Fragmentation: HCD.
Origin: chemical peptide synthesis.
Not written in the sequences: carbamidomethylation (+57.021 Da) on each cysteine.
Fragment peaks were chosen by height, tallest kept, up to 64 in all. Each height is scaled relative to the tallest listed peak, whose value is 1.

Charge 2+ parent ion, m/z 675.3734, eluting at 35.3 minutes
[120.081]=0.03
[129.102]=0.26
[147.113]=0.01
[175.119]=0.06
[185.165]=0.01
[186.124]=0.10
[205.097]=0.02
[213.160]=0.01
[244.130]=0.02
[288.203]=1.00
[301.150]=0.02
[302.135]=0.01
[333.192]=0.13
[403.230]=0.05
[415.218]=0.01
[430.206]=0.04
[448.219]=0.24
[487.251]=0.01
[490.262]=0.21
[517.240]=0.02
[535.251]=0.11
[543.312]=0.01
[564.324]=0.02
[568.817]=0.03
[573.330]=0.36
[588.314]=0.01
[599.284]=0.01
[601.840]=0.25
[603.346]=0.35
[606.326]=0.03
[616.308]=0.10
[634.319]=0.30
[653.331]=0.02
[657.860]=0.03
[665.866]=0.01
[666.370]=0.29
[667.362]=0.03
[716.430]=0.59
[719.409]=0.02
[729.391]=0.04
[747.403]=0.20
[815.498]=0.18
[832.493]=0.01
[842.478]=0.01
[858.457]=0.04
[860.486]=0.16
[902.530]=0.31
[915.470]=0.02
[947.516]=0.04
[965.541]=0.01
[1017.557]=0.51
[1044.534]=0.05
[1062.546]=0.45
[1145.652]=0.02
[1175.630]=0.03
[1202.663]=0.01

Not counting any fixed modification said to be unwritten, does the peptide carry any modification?
No modifications to list.

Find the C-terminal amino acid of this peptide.
Arginine, R.

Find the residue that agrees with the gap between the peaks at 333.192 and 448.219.
A difference of 115.027 is observed; it matches aspartate (D), residue mass 115.027.

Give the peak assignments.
{"y1": 175.119, "y2": 288.203, "y3": 403.230, "y4": 490.262, "y5": 603.346, "y6": 716.430, "y7": 815.498, "y8": 902.530, "y9": 1017.557, "y10": 1145.652, "y10^2": 573.330, "y11": 1202.663, "y11^2": 601.840, "b2": 205.097, "b3": 333.192, "b4": 448.219, "b5": 535.251, "b6": 634.319, "b7": 747.403, "b8": 860.486, "b9": 947.516, "b10": 1062.546, "b11": 1175.630, "b11^2": 588.314, "y10-18^2": 564.324, "b4-18": 430.206, "b5-18": 517.240, "b6-18": 616.308, "b7-18": 729.391, "b8-18": 842.478, "b10-18": 1044.534, "a6": 606.326, "a7": 719.409, "a8": 832.493, "parent-18^2": 666.370, "int VI-28": 185.165, "int GK": 186.124, "int VI": 213.160, "int KD": 244.130, "int GKD": 301.150, "int DSV": 302.135, "int DSVI": 415.218, "imm. F": 120.081}

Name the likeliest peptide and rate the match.
FGKDSVILSDIR (secure, 99%)

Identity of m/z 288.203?
The peak at m/z 288.203 is y2: the last 2 residues (IR), charge 1+.

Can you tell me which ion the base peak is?
At m/z 288.203: y2, corresponding to the last 2 residues (IR), charge 1+.

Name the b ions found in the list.
b2, b3, b4, b5, b6, b7, b8, b9, b10 and b11.